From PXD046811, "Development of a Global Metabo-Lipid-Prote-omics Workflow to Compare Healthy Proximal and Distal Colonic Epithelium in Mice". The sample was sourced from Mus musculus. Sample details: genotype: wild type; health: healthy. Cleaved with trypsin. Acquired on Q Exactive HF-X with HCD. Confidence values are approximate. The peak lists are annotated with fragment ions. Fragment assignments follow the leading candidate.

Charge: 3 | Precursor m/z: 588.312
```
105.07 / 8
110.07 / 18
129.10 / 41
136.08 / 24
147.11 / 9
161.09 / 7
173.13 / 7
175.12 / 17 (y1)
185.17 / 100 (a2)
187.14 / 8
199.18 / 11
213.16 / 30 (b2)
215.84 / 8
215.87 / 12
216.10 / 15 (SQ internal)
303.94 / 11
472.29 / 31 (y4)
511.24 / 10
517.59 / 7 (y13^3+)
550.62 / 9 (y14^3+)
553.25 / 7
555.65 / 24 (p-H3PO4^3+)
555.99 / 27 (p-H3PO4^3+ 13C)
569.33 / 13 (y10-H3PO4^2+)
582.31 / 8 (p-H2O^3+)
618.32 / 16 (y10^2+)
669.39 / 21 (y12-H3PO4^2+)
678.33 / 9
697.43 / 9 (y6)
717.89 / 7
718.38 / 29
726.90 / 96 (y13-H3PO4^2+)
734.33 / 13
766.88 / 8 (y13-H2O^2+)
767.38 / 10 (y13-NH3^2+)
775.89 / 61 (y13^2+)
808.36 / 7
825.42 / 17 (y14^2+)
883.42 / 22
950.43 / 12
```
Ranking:
1. LVDSLSQRS(+79.97)PKPSLR: 0.70
2. LVDSLS(+79.97)QRSPKPSLR: 0.25
Organism: Mus musculus